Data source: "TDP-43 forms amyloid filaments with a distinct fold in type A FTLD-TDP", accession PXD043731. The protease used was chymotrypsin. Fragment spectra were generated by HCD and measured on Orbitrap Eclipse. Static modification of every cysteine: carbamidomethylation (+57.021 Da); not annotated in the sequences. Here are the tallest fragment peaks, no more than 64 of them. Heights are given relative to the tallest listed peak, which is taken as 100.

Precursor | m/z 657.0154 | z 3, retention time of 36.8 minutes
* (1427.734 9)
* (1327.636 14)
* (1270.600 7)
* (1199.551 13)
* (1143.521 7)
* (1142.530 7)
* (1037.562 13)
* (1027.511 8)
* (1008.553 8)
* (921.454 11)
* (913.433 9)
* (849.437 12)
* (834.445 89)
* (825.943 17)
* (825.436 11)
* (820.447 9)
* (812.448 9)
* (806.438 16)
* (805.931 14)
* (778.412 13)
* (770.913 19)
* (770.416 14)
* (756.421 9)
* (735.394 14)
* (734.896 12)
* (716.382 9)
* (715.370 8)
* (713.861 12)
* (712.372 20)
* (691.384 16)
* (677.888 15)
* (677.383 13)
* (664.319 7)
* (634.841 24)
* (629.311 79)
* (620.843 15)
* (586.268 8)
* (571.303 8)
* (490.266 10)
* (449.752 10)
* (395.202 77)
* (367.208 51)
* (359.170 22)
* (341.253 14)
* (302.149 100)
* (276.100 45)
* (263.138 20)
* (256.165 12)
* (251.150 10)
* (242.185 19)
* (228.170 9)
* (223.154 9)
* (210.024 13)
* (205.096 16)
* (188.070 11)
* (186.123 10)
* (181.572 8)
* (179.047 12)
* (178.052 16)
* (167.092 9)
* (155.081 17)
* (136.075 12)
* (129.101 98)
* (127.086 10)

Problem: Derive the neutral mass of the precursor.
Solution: In daltons, 1968.024, from (m/z − 1.00728) × 3.

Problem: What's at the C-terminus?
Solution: Tryptophan, W.

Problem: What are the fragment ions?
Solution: 205.096 (y1), 242.185 (b2), 302.149 (y2), 341.253 (b3), 359.170 (y3), 634.841 (b11²⁺), 691.384 (b12²⁺), 734.896 (b13²⁺), 735.394 (b13²⁺+i), 770.416 (b14²⁺), 770.913 (b14²⁺+i), 805.931 (b15²⁺), 806.438 (b15²⁺+i), 825.436 (b16-H2O²⁺), 825.943 (b16-H2O²⁺+i), 834.445 (b16²⁺)

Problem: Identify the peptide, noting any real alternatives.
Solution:
#1 IKVKGKCTTDHISAAGPW | confident, 98%

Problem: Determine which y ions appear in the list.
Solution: y1, y2 and y3.

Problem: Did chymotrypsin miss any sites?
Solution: Missed sites: 0.